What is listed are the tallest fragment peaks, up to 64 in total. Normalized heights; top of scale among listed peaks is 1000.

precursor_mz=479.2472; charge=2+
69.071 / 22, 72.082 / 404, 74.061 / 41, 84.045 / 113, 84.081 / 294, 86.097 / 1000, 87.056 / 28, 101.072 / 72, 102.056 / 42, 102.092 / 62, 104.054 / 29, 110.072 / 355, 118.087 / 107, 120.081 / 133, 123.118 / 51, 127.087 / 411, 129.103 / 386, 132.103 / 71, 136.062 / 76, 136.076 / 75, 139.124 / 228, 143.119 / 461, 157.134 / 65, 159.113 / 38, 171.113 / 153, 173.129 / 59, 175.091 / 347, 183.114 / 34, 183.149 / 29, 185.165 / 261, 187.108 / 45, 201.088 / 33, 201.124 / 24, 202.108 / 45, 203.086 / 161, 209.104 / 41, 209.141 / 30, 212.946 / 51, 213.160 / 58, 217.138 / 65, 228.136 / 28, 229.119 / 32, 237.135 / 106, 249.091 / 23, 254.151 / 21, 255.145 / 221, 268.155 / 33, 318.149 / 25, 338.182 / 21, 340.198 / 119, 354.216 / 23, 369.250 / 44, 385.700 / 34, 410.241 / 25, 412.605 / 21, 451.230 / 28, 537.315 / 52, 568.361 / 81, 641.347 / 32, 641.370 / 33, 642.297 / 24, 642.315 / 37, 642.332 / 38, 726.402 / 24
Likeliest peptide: AMINSSVHV
Estimated confidence: 0.95
Modifications: none
Error: +5.1 ppm
Cleavages seen: 4 of 8
Source protein: Very long chain fatty acid elongase 1 (ELOVL1, Q9BW60)
Position in protein: 168-176
Precursor neutral mass: 956.480 Da
Order not shown by the fragments: A1-M2, I3-S6
Fragment assignments: 72.082 = imm. V; 86.097 = imm. L/I; 87.056 = imm. N; 104.054 = imm. M; 110.072 = imm. H; 118.087 = y1; 175.091 = a2; 203.086 = b2; 237.135 = y2-H2O; 255.145 = y2; 354.216 = y3

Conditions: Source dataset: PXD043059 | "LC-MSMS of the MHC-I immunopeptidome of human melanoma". Source species: Homo sapiens. Recorded for this sample: extract: MHC class I immunoprecipitated peptides. These are peptides measured without any protease digest. What were the spectra measured on? orbitrap.